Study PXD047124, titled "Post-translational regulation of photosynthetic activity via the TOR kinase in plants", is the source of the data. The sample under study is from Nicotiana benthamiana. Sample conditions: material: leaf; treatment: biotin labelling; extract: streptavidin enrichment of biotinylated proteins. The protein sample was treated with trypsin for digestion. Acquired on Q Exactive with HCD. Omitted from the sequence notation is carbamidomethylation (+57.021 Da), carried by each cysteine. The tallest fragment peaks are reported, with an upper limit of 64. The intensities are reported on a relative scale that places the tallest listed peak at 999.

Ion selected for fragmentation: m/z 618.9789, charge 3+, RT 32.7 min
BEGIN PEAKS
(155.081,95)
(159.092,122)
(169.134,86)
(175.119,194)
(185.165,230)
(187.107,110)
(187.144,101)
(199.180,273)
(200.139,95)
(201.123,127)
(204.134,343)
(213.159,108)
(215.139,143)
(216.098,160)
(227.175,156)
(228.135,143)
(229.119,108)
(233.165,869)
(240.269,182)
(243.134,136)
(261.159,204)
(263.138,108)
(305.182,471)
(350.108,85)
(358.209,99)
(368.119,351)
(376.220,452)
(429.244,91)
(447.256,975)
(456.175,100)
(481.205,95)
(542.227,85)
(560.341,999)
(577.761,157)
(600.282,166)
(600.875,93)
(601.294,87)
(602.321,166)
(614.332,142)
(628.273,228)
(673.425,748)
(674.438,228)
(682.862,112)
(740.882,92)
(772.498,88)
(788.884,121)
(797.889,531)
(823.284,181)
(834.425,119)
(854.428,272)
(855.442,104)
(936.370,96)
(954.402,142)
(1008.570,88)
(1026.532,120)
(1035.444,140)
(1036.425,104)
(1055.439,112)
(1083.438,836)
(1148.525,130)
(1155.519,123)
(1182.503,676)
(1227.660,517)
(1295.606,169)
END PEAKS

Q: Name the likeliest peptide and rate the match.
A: FLDDHPGGDEVLLAATGK (99%)

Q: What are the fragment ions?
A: 204.134: y2, 305.182: y3, 376.220: y4, 447.256: y5, 560.341: y6, 673.425: y7, 772.498: y8, 1227.660: y13, 614.332: y13++, 682.862: y14++, 797.889: y16++, 854.428: y17++, 261.159: b2, 628.273: b5, 954.402: b9, 1083.438: b10, 542.227: b10++, 1182.503: b11, 187.107: y2-NH3, 358.209: y4-H2O, 429.244: y5-H2O, 788.884: y16-H2O++, 233.165: a2, 600.282: a5, 1055.439: a10, 155.081: internal PG, 185.165: internal VL-CO, 199.180: internal LL-CO, 201.123: internal LD-CO, 213.159: internal VL, 227.175: internal LL, 229.119: internal LD, 368.119: internal DDH, 456.175: internal PGGDE, 481.205: internal LDDH

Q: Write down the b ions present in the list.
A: b2, b5, b9, b10 and b11.